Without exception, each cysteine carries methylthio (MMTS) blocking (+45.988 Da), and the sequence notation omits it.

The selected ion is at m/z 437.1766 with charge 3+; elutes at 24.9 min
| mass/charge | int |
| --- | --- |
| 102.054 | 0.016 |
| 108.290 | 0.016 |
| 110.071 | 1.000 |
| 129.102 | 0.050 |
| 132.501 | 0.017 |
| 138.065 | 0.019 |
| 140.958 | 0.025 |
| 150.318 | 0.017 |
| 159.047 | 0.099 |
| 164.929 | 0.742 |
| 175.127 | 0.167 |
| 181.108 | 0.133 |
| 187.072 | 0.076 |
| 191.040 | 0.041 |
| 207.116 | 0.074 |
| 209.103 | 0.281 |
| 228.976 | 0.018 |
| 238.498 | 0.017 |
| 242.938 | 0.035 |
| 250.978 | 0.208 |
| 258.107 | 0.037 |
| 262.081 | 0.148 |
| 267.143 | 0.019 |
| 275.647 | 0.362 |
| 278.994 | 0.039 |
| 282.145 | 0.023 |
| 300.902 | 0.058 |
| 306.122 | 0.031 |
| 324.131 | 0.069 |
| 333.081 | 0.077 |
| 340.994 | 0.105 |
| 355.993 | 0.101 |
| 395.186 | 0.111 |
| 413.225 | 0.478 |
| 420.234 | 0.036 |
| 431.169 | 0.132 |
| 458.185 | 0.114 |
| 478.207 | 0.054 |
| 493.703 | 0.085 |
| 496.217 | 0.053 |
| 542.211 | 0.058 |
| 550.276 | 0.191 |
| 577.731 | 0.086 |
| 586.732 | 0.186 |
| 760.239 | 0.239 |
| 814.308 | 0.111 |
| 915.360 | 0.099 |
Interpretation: HADATCDHHTR
Reliability: 0.99
Close rivals: n/a
Modified residues: only the fixed ones | Monoisotopic mass: 1308.5088 Da | Mass error: -0.6 ppm | Explained intensity: 61% | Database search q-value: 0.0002 | Measured neutral mass: 1308.508 Da | Cleavage: one end was not made by the enzyme | Stretches of unproven order: C6-D7, H9-R11
Assigned peaks: 110.071 is immonium H, 181.108 is a2, 187.072 is int. AD, 207.116 is y3++, 209.103 is b2, 258.107 is int. ADA, 275.647 is y4++, 306.122 is b3-H2O, 324.131 is b3, 413.225 is y3, 431.169 is p-H2O+++, 458.185 is y7++, 478.207 is b5-H2O, 493.703 is y8++, 496.217 is b5, 542.211 is y9-H2O++, 577.731 is y10-H2O++, 586.732 is y10++, 760.239 is b7, 814.308 is y6, 915.360 is y7

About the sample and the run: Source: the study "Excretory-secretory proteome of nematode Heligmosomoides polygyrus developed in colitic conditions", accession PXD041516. Sample organism: Heligmosomoides polygyrus bakeri. Conditions of this sample: material: excretory-secretory products; time: L4 stage (6 days post infection). Protein digestion was performed with trypsin. Acquisition instrument: LTQ Orbitrap Elite.